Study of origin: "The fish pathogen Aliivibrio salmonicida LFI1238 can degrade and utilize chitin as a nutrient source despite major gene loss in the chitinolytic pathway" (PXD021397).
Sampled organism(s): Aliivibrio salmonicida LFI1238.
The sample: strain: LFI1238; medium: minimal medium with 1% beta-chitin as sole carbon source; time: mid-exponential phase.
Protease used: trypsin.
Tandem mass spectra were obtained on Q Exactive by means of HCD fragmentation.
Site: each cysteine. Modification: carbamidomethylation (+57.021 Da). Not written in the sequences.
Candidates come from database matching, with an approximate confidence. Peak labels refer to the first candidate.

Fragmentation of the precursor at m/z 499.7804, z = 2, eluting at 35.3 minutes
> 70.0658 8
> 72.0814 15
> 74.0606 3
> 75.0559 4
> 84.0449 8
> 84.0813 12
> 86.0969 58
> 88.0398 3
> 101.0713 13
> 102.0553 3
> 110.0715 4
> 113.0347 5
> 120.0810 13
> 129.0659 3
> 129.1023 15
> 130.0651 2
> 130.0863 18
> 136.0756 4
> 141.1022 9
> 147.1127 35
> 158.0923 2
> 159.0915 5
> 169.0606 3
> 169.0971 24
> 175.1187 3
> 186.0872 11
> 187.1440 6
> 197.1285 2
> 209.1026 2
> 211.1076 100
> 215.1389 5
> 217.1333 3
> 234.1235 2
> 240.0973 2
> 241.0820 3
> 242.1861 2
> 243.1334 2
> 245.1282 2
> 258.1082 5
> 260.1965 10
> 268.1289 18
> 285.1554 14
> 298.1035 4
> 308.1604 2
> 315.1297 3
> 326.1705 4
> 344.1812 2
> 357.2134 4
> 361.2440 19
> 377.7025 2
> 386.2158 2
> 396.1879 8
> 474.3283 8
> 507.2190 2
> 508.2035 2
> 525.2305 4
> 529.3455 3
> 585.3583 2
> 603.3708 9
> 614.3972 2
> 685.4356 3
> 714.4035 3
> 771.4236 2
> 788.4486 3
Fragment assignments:
147.11  y1
260.20  y2
361.24  y3
474.33  y4
603.37  y5
788.45  y7
211.11  b2
268.13  b3
396.19  b4
525.23  b5
129.10  y1-H2O
130.09  y1-NH3
242.19  y2-H2O
585.36  y5-H2O
714.40  y6-NH3
357.21  y6-H2O^2+
771.42  y7-NH3
386.22  y7-NH3^2+
507.22  b5-H2O
508.20  b5-NH3
158.09  internal-GQ-CO
186.09  internal-GQ
187.14  internal-IT-CO
197.13  internal-IT-H2O
215.14  internal-IT
240.10  internal-QE-H2O
243.13  internal-EI
258.11  internal-QE
315.13  internal-GQE
326.17  internal-EIT-H2O
344.18  internal-EIT
74.06  imm T
84.04  imm E-H2O
84.08  imm K-NH3
86.10  imm L/I
101.07  imm Q
102.06  imm E
ID: LN[Ammonia-loss]GQEITIK
Posterior probability: 0.70
Runners-up: anything else 0.30
Observed mass: 997.546 Da